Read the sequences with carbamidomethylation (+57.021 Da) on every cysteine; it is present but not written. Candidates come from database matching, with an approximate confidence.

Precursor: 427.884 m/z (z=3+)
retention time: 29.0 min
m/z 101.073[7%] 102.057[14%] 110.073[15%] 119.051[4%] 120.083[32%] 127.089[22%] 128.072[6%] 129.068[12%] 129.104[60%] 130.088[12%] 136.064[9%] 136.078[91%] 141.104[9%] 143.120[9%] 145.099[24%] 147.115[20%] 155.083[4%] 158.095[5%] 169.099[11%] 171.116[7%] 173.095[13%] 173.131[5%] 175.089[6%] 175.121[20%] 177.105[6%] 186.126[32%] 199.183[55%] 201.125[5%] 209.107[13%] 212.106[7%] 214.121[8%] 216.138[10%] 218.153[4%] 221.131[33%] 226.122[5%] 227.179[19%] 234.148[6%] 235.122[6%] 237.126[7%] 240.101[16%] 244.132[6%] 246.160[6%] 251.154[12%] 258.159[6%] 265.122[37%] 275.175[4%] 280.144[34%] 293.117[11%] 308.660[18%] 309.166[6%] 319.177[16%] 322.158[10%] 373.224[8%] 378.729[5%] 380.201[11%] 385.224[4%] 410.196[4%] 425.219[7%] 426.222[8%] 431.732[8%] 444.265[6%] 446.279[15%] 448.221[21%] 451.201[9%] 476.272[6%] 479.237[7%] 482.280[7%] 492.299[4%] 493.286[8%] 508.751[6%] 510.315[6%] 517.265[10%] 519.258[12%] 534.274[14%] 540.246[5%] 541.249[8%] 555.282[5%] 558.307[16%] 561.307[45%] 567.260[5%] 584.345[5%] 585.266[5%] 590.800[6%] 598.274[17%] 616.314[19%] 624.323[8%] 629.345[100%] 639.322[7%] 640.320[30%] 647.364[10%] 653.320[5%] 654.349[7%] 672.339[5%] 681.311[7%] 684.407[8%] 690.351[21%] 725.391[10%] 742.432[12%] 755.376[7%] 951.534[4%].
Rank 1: TFGNHAVYSASK, probability 0.99
Monoisotopic mass: 1280.6149 Da; Intensity explained: 24%; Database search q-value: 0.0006; Protein: Oxidoreductase (CKN69_03335, A0A7Z8G695); Protein's organism: Carnobacterium divergens; Observed mass: 1280.630 Da; Residues the ladder does not order: G3-N4, Y8-A10
Annotation:
  110.07 Imm-H
  120.08 Imm-F
  129.10 y(1)-H2O
  130.09 y(1)-NH3
  136.08 Imm-Y
  147.12 y(1)
  216.14 y(2)-H2O
  221.13 a(2)
  234.15 y(2)
  431.73 y(8) 2+
  508.75 y(10)-NH3 2+
  517.27 y(10) 2+
  555.28 y(5)
  590.80 y(11) 2+
  654.35 y(6)
  725.39 y(7)

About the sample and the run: Conditions of this sample: material: bacterial cells; medium: meat simulation medium; time: exponential growth phase. The sample was digested using trypsin. Instrument: Q Exactive HF-X; fragmentation: HCD.